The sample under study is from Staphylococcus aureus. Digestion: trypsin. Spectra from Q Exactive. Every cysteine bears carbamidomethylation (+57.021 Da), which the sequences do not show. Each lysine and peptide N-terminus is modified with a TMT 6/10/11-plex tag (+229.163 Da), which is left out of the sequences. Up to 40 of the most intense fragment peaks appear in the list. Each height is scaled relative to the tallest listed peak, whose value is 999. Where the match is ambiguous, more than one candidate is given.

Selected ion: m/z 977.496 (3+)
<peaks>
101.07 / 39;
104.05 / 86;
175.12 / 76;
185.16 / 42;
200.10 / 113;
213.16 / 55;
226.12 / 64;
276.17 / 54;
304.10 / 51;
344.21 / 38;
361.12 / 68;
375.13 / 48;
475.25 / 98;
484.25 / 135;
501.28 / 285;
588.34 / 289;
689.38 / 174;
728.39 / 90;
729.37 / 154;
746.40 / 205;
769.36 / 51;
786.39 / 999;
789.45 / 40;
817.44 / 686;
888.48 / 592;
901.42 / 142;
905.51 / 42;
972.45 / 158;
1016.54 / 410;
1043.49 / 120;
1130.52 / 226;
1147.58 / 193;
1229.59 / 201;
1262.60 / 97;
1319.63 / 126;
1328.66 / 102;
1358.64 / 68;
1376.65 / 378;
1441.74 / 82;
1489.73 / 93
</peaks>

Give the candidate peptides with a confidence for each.
NMITGAAQMDGGILVVSAADGPMPQTR
Match confidence: 0.99
Alternative assignments: n/a

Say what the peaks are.
786.39 [y7]; 817.44 [b6]; 888.48 [b7]; 1016.54 [b8]; 1376.65 [b12]; 588.34 [b3]; 501.28 [y4]; 1130.52 [y11]; 746.40 [b5]; 1229.59 [y12]; 1147.58 [b9]; 689.38 [b4]; 972.45 [y9]; 729.37 [y6]; 901.42 [y8]; 484.25 [y4-NH3]; 1319.63 [b11]; 1043.49 [y10]; 200.10 [int AQ]; 1328.66 [y13]; 475.25 [b2]; 1262.60 [b10]; 1489.73 [b13]; 728.39 [b5-H2O]; 104.05 [immonium M]; 1441.74 [y14]; 175.12 [y1]; 361.12 [int MDGG]; 1358.64 [b12-H2O]; 226.12 [int PQ]; 213.16 [int LV]; 276.17 [y2]; 304.10 [int MDG]; 769.36 [y7-NH3]; 375.13 [int QMD]; 185.16 [int LV-CO]; 789.45 [a6]; 101.07 [immonium Q]; 344.21 [b1]